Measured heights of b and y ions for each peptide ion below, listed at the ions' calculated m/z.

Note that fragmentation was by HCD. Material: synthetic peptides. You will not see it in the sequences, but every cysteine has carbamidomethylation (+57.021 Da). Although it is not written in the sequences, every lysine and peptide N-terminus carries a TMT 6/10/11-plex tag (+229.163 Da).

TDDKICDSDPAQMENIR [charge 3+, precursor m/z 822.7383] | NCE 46
1) m/z 175.119 I 59 "y1"
2) m/z 288.203 I 12 "y2"
3) m/z 331.218 I 13 "b1"
4) m/z 402.246 I 23 "y3"
5) m/z 446.245 I 29 "b2"
6) m/z 459.768 I 12 "b4++"
7) m/z 516.310 I 10 "b5++"
8) m/z 531.289 I 6 "y4"
9) m/z 561.272 I 60 "b3"
10) m/z 596.326 I 4 "b6++"
11) m/z 653.839 I 22 "b7++"
12) m/z 662.329 I 9 "y5"
13) m/z 697.355 I 3 "b8++"
14) m/z 754.869 I 42 "b9++"
15) m/z 790.388 I 5 "y6"
16) m/z 803.395 I 4 "b10++"
17) m/z 838.914 I 2 "b11++"
18) m/z 861.425 I 9 "y7"
19) m/z 918.530 I 2 "b4"
20) m/z 958.477 I 100 "y8"
21) m/z 1160.536 I 5 "y10"
22) m/z 1306.671 I 1 "b7"
23) m/z 1435.594 I 1 "y12"

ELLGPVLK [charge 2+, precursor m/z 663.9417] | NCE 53
1) m/z 359.213 I 100 "b1"
2) m/z 376.276 I 23 "y1"
3) m/z 472.297 I 34 "b2"
4) m/z 489.360 I 12 "y2"
5) m/z 585.381 I 9 "b3"
6) m/z 588.428 I 2 "y3"
7) m/z 642.402 I 10 "b4"
8) m/z 685.481 I 2 "y4"
9) m/z 739.455 I 1 "b5"
10) m/z 742.502 I 3 "y5"

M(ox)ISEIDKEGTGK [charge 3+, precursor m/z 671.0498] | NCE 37
1) m/z 376.276 I 5 "y1"
2) m/z 377.206 I 10 "b1"
3) m/z 433.297 I 12 "y2"
4) m/z 490.290 I 3 "b2"
5) m/z 534.345 I 6 "y3"
6) m/z 539.337 I 100 "y6++"
7) m/z 577.322 I 1 "b3"
8) m/z 591.366 I 24 "y4"
9) m/z 596.851 I 8 "y7++"
10) m/z 646.370 I 2 "b7++"
11) m/z 653.393 I 14 "y8++"
12) m/z 706.364 I 3 "b4"
13) m/z 710.892 I 4 "b8++"
14) m/z 717.914 I 9 "y9++"
15) m/z 720.409 I 11 "y5"
16) m/z 739.402 I 3 "b9++"
17) m/z 761.430 I 24 "y10++"
18) m/z 789.926 I 1 "b10++"
19) m/z 817.972 I 23 "y11++"
20) m/z 819.448 I 3 "b5"
21) m/z 934.475 I 7 "b6"
22) m/z 1077.667 I 2 "y6"
23) m/z 1192.694 I 3 "y7"
24) m/z 1305.778 I 1 "y8"
25) m/z 1477.797 I 3 "b9"
26) m/z 1635.866 I 7 "b11"

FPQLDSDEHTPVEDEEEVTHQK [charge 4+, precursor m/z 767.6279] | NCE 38
1) m/z 321.200 I 46 "y3++"
2) m/z 371.724 I 22 "y4++"
3) m/z 376.276 I 86 "y1"
4) m/z 377.239 I 56 "b1"
5) m/z 421.258 I 6 "y5++"
6) m/z 485.780 I 4 "y6++"
7) m/z 504.334 I 100 "y2"
8) m/z 550.301 I 8 "y7++"
9) m/z 602.350 I 34 "b3"
10) m/z 614.822 I 4 "y8++"
11) m/z 636.316 I 18 "y14+++"
12) m/z 641.393 I 58 "y3"
13) m/z 649.814 I 32 "b9++"
14) m/z 672.336 I 12 "y9++"
15) m/z 679.331 I 6 "y15+++"
16) m/z 700.338 I 30 "b10++"
17) m/z 715.434 I 12 "b4"
18) m/z 736.857 I 16 "y10++"
19) m/z 742.441 I 62 "y4"
20) m/z 786.391 I 10 "y11++"
21) m/z 798.399 I 8 "b12++"
22) m/z 830.461 I 30 "b5"
23) m/z 834.918 I 50 "y12++"
24) m/z 841.509 I 16 "y5"
25) m/z 862.920 I 4 "b13++"
26) m/z 885.441 I 10 "y13++"
27) m/z 917.493 I 8 "b6"
28) m/z 920.434 I 10 "b14++"
29) m/z 970.552 I 8 "y6"
30) m/z 984.955 I 6 "b15++"
31) m/z 1032.520 I 42 "b7"
32) m/z 1049.476 I 8 "b16++"
33) m/z 1099.594 I 6 "y7"
34) m/z 1113.997 I 4 "b17++"
35) m/z 1161.562 I 48 "b8"
36) m/z 1228.637 I 4 "y8"
37) m/z 1298.621 I 4 "b9"
38) m/z 1343.664 I 4 "y9"
39) m/z 1399.669 I 4 "b10"

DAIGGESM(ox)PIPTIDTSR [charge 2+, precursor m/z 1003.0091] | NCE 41
1) m/z 175.119 I 33 "y1"
2) m/z 262.151 I 11 "y2"
3) m/z 345.197 I 96 "b1"
4) m/z 363.199 I 100 "y3"
5) m/z 416.234 I 94 "b2"
6) m/z 478.226 I 12 "y4"
7) m/z 529.318 I 40 "b3"
8) m/z 586.340 I 17 "b4"
9) m/z 591.310 I 7 "y5"
10) m/z 643.361 I 22 "b5"
11) m/z 692.357 I 3 "y6"
12) m/z 772.404 I 40 "b6"
13) m/z 789.410 I 35 "y7"
14) m/z 859.436 I 28 "b7"
15) m/z 902.494 I 2 "y8"
16) m/z 999.547 I 19 "y9"
17) m/z 1006.471 I 3 "b8"

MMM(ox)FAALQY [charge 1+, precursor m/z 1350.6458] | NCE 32
1) m/z 310.140 I 5 "y2"
2) m/z 361.211 I 58 "b1"
3) m/z 492.251 I 71 "b2"
4) m/z 639.287 I 50 "b3"
5) m/z 786.355 I 58 "b4"
6) m/z 857.392 I 89 "b5"
7) m/z 928.429 I 100 "b6"
8) m/z 1041.513 I 47 "b7"
9) m/z 1169.572 I 21 "b8"

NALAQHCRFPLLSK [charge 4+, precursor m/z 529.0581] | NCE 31
1) m/z 232.158 I 4 "y2++"
2) m/z 288.700 I 4 "y3++"
3) m/z 344.213 I 2 "b1"
4) m/z 376.276 I 34 "y1"
5) m/z 393.768 I 2 "y5++"
6) m/z 394.212 I 13 "b8+++"
7) m/z 415.250 I 26 "b2"
8) m/z 432.748 I 6 "b6++"
9) m/z 443.235 I 50 "b9+++"
10) m/z 462.934 I 19 "y9+++"
11) m/z 463.308 I 100 "y2"
12) m/z 475.585 I 27 "b10+++"
13) m/z 513.280 I 55 "b11+++"
14) m/z 528.334 I 27 "b3"
15) m/z 545.353 I 9 "y7++"
16) m/z 550.975 I 12 "b12+++"
17) m/z 576.392 I 63 "y3"
18) m/z 579.986 I 3 "b13+++"
19) m/z 590.814 I 8 "b8++"
20) m/z 599.371 I 29 "b4"
21) m/z 625.368 I 39 "y8++"
22) m/z 664.348 I 27 "b9++"
23) m/z 689.476 I 9 "y4"
24) m/z 693.898 I 48 "y9++"
25) m/z 712.875 I 5 "b10++"
26) m/z 727.430 I 23 "b5"
27) m/z 757.927 I 13 "y10++"
28) m/z 769.417 I 56 "b11++"
29) m/z 786.529 I 6 "y5"
30) m/z 793.445 I 11 "y11++"
31) m/z 825.959 I 6 "b12++"

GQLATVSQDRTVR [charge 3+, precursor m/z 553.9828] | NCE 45
1) m/z 175.119 I 57 "y1"
2) m/z 266.172 I 18 "y4++"
3) m/z 274.187 I 8 "y2"
4) m/z 287.192 I 17 "b1"
5) m/z 323.685 I 1 "y5++"
6) m/z 375.235 I 19 "y3"
7) m/z 415.250 I 100 "b2"
8) m/z 431.230 I 3 "y7++"
9) m/z 480.765 I 2 "y8++"
10) m/z 528.334 I 65 "b3"
11) m/z 531.336 I 8 "y4"
12) m/z 566.807 I 2 "y10++"
13) m/z 599.371 I 46 "b4"
14) m/z 623.349 I 2 "y11++"
15) m/z 643.357 I 3 "b10++"
16) m/z 700.419 I 23 "b5"
17) m/z 799.488 I 2 "b6"
18) m/z 861.454 I 2 "y7"
19) m/z 960.522 I 1 "y8"
20) m/z 1129.605 I 2 "b9"

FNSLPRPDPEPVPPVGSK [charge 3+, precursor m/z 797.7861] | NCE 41
1) m/z 358.729 I 9 "y5++"
2) m/z 376.276 I 24 "y1"
3) m/z 377.239 I 8 "b1"
4) m/z 407.255 I 16 "y6++"
5) m/z 463.308 I 11 "y2"
6) m/z 472.779 I 12 "b6++"
7) m/z 491.282 I 11 "b2"
8) m/z 520.329 I 43 "y3"
9) m/z 578.314 I 30 "b3"
10) m/z 578.819 I 100 "b8++"
11) m/z 619.398 I 15 "y4"
12) m/z 627.346 I 2 "b9++"
13) m/z 691.398 I 32 "b4"
14) m/z 691.867 I 12 "b10++"
15) m/z 716.450 I 37 "y5"
16) m/z 740.393 I 8 "b11++"
17) m/z 788.450 I 2 "b5"
18) m/z 789.927 I 3 "b12++"
19) m/z 813.503 I 75 "y6"
20) m/z 838.454 I 2 "b13++"
21) m/z 850.980 I 1 "y14++"
22) m/z 944.552 I 2 "b6"
23) m/z 1008.541 I 1 "b17++"
24) m/z 1009.624 I 5 "y8"
25) m/z 1156.631 I 21 "b8"
26) m/z 1235.720 I 4 "y10"
27) m/z 1382.727 I 3 "b10"
28) m/z 1578.848 I 1 "b12"